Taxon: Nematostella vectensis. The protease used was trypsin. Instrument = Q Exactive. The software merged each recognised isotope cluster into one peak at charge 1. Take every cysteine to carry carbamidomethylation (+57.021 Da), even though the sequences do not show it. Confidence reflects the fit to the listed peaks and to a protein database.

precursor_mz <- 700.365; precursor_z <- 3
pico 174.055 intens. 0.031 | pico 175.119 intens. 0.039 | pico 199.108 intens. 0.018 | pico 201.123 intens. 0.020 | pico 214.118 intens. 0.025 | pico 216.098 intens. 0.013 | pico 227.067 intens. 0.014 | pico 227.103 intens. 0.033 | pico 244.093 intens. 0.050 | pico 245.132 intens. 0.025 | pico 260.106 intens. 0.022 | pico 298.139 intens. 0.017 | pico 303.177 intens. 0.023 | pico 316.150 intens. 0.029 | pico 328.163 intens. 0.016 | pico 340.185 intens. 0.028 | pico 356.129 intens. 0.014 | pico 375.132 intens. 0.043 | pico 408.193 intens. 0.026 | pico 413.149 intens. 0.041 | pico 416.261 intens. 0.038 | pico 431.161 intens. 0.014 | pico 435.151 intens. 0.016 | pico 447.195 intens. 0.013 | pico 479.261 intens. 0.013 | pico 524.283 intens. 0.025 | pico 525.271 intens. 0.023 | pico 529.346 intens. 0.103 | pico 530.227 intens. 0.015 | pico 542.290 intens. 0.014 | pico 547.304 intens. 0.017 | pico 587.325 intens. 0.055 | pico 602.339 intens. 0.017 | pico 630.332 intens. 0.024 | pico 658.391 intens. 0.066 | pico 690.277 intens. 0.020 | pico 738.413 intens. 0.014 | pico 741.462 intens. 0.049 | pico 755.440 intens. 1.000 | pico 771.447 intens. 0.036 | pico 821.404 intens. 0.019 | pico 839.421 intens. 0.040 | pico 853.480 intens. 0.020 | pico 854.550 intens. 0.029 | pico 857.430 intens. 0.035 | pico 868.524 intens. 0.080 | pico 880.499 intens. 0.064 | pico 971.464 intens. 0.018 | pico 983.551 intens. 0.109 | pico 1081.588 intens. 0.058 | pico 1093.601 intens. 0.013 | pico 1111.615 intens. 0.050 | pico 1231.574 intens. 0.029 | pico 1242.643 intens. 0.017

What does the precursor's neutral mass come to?
Mass (neutral) 2098.073 Da, computed as (m/z − 1.00728) × 3.

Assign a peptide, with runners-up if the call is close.
GGVNTIDSLMQDLPELLQR [99%]

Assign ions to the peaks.
* 175.119 = y1
* 199.108 = internal-PE-CO
* 201.123 = internal-SL
* 214.118 = b3
* 216.098 = internal-NT
* 227.103 = internal-PE
* 244.093 = internal-QD
* 245.132 = internal-LM
* 260.106 = internal-MQ
* 298.139 = internal-IDS-H2O
* 303.177 = y2
* 316.150 = internal-IDS
* 328.163 = b4
* 340.185 = internal-LPE
* 375.132 = internal-MQD
* 416.261 = y3
* 524.283 = b6-H2O
* 525.271 = b6-NH3
* 529.346 = y4
* 542.290 = b6
* 547.304 = y9-H2O(2+)
* 658.391 = y5
* 738.413 = y6-NH3
* 755.440 = y6
* 839.421 = b9-H2O
* 857.430 = b9
* 868.524 = y7
* 971.464 = b10-NH3
* 983.551 = y8
* 1093.601 = y9-H2O
* 1111.615 = y9
* 1231.574 = b12
* 1242.643 = y10